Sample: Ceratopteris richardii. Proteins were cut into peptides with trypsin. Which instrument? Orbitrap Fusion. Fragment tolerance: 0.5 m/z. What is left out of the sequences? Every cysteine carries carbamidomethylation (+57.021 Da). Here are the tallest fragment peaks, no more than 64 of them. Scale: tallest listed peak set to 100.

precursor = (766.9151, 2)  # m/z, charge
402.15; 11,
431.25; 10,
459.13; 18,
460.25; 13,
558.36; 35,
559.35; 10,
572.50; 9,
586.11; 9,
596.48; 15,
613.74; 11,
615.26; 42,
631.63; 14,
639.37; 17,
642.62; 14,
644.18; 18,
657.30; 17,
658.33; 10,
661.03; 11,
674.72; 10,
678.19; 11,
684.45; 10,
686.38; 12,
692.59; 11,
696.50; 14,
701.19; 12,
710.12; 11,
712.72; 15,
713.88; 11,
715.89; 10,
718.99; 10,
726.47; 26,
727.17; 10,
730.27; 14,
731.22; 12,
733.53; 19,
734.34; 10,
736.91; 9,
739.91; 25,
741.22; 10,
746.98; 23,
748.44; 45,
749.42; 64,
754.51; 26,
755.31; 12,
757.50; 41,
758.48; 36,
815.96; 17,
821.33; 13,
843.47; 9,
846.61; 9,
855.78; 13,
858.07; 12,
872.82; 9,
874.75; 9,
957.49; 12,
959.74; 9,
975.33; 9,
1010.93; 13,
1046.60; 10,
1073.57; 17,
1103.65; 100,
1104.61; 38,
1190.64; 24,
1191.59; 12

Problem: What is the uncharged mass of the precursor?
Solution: (m/z − 1.00728) × 2 = 1531.816 Da.

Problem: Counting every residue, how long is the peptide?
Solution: Residues: 14.

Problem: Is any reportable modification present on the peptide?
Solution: None to report.

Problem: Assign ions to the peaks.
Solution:
558.36  y5
657.30  y6
843.47  y7
1103.65  y9
1190.64  y10
975.33  b9
957.49  b9-H2O
402.15  y3 or a5
639.37  y6-H2O or y11 2+
757.50  precursor-H2O 2+
559.35  y5 M+1
1104.61  y9 M+1
1191.59  y10 M+1

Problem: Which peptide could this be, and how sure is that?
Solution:
#1 IAASSPYWVGVQVR: 99%

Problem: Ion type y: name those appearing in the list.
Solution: y5, y6, y7, y9 and y10.

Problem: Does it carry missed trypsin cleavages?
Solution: Count: 0.